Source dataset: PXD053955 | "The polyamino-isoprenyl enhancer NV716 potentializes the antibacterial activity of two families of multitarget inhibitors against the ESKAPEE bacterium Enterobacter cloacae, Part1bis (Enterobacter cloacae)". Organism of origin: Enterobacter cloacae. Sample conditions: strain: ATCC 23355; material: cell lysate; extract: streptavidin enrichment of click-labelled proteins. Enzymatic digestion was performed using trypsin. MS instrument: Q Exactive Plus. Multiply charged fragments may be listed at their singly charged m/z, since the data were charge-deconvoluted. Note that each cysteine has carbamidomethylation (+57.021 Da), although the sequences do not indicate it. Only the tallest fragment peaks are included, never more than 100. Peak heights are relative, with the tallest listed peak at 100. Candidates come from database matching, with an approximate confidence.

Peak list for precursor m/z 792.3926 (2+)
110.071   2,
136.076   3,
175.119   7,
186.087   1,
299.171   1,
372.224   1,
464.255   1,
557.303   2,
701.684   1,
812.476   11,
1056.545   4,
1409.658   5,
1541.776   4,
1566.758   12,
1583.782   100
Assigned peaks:
y1 +R 175.119
y5 557.303
y7 +VR 812.476
y8++ +D 464.255
y9 +E 1056.545
b2 +NA 186.087
b3 +L 299.171
b13 1409.658
prec 1583.782
Candidate peptides:
1. NALNDEDVRPVADR (confidence 99%)
Calculated monoisotopic mass: 1582.7699 Da
Precursor mass error: +0.4 ppm
Intensity explained: 86%
Bond coverage: 7 of 13
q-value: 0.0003
Precursor neutral mass: 1582.771 Da